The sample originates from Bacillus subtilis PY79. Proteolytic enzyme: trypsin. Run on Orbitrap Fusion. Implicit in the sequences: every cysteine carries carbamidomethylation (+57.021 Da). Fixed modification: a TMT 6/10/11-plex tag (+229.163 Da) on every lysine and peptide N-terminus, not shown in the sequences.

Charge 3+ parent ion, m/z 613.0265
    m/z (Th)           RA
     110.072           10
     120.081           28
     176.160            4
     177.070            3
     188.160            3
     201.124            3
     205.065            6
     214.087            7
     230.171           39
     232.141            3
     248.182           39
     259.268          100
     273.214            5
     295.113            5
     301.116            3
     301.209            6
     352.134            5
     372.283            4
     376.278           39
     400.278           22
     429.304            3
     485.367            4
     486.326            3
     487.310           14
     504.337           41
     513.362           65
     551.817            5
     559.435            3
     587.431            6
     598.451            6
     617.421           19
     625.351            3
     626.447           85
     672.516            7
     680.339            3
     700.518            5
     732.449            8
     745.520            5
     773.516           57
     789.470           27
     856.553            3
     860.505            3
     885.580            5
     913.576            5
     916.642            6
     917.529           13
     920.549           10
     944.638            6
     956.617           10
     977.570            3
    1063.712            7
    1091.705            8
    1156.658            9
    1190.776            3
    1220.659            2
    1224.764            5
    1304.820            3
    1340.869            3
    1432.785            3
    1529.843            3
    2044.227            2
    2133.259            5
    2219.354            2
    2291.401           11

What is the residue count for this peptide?
It contains 13 residues.

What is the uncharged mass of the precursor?
Multiplying (m/z − 1.00728) by 3 gives a neutral mass of 1836.058 Da.

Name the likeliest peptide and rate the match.
AVLIFM(ox)GAGDIQK
Conf.: 0.99

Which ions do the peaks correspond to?
120.081: F immonium, 177.070: M(ox)G-CO internal, 205.065: M(ox)G internal, 230.171: cleaved tag, 273.214: a1, 295.113: FM(ox) internal, 301.116: GAGD internal, 301.209: b1, 352.134: FM(ox)G internal, 372.283: a2, 376.278: y1, 400.278: b2, 485.367: a3, 486.326: y2-H2O, 487.310: y2-NH3, 504.337: y2, 513.362: b3, 598.451: a4, 617.421: y3, 626.447: b4, 732.449: y4, 745.520: a5, 773.516: b5, 789.470: y5, 856.553: b6-CH4SO, 860.505: y6, 913.576: b7-CH4SO, 917.529: y7, 920.549: b6, 977.570: b7, 1156.658: b10-CH4SO, 1220.659: b10